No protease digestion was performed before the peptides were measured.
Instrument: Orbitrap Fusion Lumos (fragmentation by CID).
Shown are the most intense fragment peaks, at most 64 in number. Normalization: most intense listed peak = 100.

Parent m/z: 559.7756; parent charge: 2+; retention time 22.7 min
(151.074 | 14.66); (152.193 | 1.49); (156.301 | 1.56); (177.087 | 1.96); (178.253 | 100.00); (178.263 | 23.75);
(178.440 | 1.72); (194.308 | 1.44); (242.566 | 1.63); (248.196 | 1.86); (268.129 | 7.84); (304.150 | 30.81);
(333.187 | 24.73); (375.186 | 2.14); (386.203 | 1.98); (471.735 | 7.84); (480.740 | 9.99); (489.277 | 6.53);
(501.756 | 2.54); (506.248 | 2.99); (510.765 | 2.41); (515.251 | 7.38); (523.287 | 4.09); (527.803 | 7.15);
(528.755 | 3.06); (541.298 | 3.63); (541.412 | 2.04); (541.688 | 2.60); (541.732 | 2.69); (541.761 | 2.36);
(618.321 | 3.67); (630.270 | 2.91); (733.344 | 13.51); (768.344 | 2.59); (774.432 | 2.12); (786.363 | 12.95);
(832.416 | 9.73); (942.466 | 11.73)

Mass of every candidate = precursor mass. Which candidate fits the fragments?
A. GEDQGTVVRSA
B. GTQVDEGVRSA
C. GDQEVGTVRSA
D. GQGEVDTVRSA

B

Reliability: 99%
Ions assigned: 177.087 y2, 333.187 y3, 489.277 y5, 618.321 y6, 733.344 y7, 832.416 y8, 480.740 y9^2, 386.203 b4, 630.270 b6, 786.363 b8, 942.466 b9, 471.735 b9^2, 515.251 b10^2, 768.344 b8-18, 506.248 b10-18^2